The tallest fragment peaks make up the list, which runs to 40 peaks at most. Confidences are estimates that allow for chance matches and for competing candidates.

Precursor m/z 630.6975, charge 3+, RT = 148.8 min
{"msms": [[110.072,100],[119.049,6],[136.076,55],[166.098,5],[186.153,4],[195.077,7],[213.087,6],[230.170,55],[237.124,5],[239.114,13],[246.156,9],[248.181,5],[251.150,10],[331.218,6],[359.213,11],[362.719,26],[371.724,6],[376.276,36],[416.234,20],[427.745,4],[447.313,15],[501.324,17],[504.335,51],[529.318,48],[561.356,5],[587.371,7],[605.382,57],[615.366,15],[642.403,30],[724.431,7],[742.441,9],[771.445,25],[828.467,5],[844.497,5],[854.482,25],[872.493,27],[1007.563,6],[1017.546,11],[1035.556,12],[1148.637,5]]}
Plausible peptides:
* (+229.16)-EGIIETYIHTGAK(+229.16), 0.99
Bonds covered: 12 of 12
From protein: Elongation factor Ts, mitochondrial (EMIHUDRAFT_439791, R1FWF4)
Position in protein: 94-106
Observed mass: 1889.071 Da
Fragment ions: {"110.072": "H immonium", "605.382": "y4", "136.076": "Y immonium", "230.170": "cleaved tag", "504.335": "y3", "529.318": "b3", "376.276": "y1", "642.403": "b4", "872.493": "b6", "362.719": "y5-H2O²⁺", "771.445": "b5", "854.482": "b6-H2O", "416.234": "b2", "501.324": "a3", "447.313": "y2", "239.114": "internal HT", "1035.556": "b7", "1017.546": "b7-H2O", "359.213": "b1", "251.150": "internal IH", "742.441": "y5", "724.431": "y5-H2O", "587.371": "y4-H2O", "1007.563": "a7", "371.724": "y5²⁺", "331.218": "a1", "1148.637": "b8", "844.497": "a6"}

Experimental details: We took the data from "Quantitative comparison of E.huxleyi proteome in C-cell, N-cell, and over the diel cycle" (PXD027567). This one is from Emiliania huxleyi. Proteins were subjected to digestion with trypsin. The spectra come from Q Exactive HF, and fragmentation was by HCD.